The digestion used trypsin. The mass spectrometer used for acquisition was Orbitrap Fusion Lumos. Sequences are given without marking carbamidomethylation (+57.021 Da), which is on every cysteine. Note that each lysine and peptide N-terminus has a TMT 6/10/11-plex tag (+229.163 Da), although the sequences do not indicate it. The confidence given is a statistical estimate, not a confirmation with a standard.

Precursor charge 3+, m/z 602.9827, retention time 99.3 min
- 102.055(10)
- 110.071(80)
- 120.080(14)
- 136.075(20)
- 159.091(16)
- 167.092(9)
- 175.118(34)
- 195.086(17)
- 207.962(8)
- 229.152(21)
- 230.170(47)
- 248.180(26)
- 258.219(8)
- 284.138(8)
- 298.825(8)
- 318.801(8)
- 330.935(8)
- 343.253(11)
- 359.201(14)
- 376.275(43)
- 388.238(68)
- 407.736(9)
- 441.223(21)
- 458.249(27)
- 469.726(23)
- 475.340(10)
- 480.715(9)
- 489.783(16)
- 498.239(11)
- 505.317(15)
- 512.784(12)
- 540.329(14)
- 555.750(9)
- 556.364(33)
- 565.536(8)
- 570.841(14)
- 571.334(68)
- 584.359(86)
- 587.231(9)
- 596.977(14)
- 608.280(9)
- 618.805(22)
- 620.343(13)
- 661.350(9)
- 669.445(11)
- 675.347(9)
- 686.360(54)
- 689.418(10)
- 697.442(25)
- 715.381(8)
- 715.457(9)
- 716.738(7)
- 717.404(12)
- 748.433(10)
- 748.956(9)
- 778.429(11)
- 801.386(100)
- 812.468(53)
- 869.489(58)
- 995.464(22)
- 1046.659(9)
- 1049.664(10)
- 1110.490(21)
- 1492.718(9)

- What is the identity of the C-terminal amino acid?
  Arginine, i.e. R.

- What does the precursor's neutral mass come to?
  1805.926 Da, obtained as 3 × (m/z − 1.00728).

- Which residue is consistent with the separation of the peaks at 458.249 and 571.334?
  The gap equals 113.085 and corresponds to leucine or isoleucine (L/I), which has a residue mass of 113.084.

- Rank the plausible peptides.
  #1 GTPVIDGHN[+0.9840]DLPWR: 0.99

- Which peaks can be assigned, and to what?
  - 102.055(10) none
- 110.071(80) immonium H
- 120.080(14) none
- 136.075(20) none
- 159.091(16) immonium W
- 167.092(9) internal GH-28
- 175.118(34) y1
- 195.086(17) internal GH
- 207.962(8) none
- 229.152(21) none
- 230.170(47) cleaved tag
- 248.180(26) none
- 258.219(8) none
- 284.138(8) internal PW
- 298.825(8) none
- 318.801(8) none
- 330.935(8) none
- 343.253(11) none
- 359.201(14) none
- 376.275(43) none
- 388.238(68) b2
- 407.736(9) none
- 441.223(21) y3-17
- 458.249(27) y3
- 469.726(23) y7^2+
- 475.340(10) none
- 480.715(9) none
- 489.783(16) none
- 498.239(11) y8^2+
- 505.317(15) none
- 512.784(12) none
- 540.329(14) none
- 555.750(9) y9^2+
- 556.364(33) a4
- 565.536(8) none
- 570.841(14) none
- 571.334(68) y4
- 584.359(86) b4
- 587.231(9) none
- 596.977(14) prec-18^3+
- 608.280(9) none
- 618.805(22) b10^2+
- 620.343(13) none
- 661.350(9) none
- 669.445(11) a5
- 675.347(9) b11^2+
- 686.360(54) y5
- 689.418(10) none
- 697.442(25) b5
- 715.381(8) none
- 715.457(9) none
- 716.738(7) none
- 717.404(12) none
- 748.433(10) none
- 748.956(9) none
- 778.429(11) none
- 801.386(100) y6
- 812.468(53) b6
- 869.489(58) b7
- 995.464(22) y8
- 1046.659(9) none
- 1049.664(10) none
- 1110.490(21) y9
- 1492.718(9) none